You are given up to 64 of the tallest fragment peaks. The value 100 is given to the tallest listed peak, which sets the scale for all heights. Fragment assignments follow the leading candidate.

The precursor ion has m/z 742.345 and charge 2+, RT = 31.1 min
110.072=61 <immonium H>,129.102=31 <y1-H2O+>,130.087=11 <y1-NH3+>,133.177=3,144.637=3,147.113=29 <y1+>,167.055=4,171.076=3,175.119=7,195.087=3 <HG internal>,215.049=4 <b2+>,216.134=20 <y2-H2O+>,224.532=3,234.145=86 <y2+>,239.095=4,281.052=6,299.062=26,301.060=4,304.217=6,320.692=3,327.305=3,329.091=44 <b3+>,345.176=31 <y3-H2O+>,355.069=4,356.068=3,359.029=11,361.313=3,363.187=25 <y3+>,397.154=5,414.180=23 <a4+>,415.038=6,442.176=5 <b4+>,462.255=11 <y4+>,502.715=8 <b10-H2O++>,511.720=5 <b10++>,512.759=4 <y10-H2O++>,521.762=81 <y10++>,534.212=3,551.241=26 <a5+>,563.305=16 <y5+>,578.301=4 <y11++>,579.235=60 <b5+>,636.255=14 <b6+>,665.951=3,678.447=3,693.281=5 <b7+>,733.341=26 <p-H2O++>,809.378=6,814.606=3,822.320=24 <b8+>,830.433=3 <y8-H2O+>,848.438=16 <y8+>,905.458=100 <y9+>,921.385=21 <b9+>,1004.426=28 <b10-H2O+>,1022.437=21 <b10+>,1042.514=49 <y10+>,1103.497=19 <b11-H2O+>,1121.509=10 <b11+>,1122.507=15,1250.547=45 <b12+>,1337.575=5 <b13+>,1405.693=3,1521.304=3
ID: C[Pyro-carbamidomethyl]ANIHGGEVTVESK (0.75)
Precursor neutral mass: 1482.675 Da

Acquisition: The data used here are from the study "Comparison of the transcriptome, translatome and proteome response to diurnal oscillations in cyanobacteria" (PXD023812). The sample was sourced from Synechocystis sp. PCC 6803 substr. GT-I. Sample conditions: strain: PCC 6803 substrain GT-I; material: cells; medium: BG-11; setting: turbidostat photobioreactor, artificial day-night light regime, 7% CO2. The proteins underwent trypsin digestion. Precursors were fragmented using HCD; instrument: Q Exactive HF.